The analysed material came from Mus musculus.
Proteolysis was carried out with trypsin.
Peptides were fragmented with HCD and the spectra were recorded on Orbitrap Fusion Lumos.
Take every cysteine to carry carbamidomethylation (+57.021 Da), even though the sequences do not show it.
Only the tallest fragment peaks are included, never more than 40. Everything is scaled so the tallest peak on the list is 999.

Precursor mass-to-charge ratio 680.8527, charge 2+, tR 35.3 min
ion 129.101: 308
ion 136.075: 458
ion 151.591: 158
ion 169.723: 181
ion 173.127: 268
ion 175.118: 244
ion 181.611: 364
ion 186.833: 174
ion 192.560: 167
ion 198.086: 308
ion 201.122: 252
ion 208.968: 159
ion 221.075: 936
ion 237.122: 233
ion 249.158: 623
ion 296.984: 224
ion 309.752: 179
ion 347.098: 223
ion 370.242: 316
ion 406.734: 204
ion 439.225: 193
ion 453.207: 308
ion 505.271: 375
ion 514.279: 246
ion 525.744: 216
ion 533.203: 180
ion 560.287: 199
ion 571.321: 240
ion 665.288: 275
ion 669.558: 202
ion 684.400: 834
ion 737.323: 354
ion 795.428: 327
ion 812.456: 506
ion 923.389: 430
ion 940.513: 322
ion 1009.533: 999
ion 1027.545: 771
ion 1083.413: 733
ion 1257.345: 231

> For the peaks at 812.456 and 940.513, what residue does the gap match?
Observed 128.057, residue mass 128.059, matched to glutamine (Q).

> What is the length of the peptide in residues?
It contains 12 residues.

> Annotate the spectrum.
221.075 is y2+ | 370.242 is b3+ | 571.321 is b5+ | 684.400 is b6+ | 812.456 is b7+ | 406.734 is b7++ | 940.513 is b8+ | 1027.545 is b9+ | 514.279 is b9++ | 795.428 is b7-NH3+ | 1009.533 is b9-H2O+ | 505.271 is b9-H2O++ | 173.127 is internal-IS-CO | 201.122 is internal-IS

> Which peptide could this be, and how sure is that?
KQISNLQQSISD
Certainty: very strong
Other candidates: -

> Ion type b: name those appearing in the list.
b3, b5, b6, b7, b8 and b9.